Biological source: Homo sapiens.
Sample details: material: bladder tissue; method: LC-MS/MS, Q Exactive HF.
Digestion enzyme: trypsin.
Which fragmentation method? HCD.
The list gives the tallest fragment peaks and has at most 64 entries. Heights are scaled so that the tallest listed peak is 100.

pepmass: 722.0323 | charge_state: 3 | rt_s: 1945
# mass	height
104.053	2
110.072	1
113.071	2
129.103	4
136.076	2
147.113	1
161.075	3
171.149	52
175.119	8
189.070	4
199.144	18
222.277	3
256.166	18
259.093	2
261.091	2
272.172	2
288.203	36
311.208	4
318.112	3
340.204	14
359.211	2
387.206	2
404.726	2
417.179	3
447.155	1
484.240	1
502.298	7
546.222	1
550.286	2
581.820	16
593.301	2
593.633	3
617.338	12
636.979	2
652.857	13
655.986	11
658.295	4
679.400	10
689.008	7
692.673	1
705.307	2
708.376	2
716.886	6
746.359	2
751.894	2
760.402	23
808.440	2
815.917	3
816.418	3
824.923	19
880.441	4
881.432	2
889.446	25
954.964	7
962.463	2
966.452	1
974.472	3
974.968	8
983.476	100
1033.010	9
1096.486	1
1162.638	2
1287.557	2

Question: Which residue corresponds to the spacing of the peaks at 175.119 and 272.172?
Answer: The separation is 97.053, consistent with proline (P) at residue mass 97.053.

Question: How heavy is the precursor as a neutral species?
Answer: Using (m/z − 1.00728) × 3, the mass is 2163.075 Da.

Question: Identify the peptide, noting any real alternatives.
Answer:
  VVGMEESQAAPKEEPGPRPR 0.99

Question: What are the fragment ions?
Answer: [(175.119, "y1"), (272.172, "y2"), (679.400, "y6"), (340.204, "y6++"), (808.440, "y7"), (404.726, "y7++"), (1162.638, "y10"), (581.820, "y10++"), (617.338, "y11++"), (652.857, "y12++"), (716.886, "y13++"), (760.402, "y14++"), (824.923, "y15++"), (889.446, "y16++"), (954.964, "y17++"), (636.979, "y17+++"), (983.476, "y18++"), (655.986, "y18+++"), (1033.010, "y19++"), (689.008, "y19+++"), (199.144, "b2"), (256.166, "b3"), (387.206, "b4"), (708.376, "y13-NH3++"), (751.894, "y14-NH3++"), (815.917, "y15-H2O++"), (816.418, "y15-NH3++"), (880.441, "y16-H2O++"), (974.472, "y18-H2O++"), (974.968, "y18-NH3++"), (171.149, "a2"), (359.211, "a4"), (161.075, "int. GM-CO"), (189.070, "int. GM"), (259.093, "int. EE"), (261.091, "int. ME"), (318.112, "int. GME"), (417.179, "int. VGME"), (447.155, "int. GMEE"), (484.240, "int. PKEE"), (104.053, "immonium M")]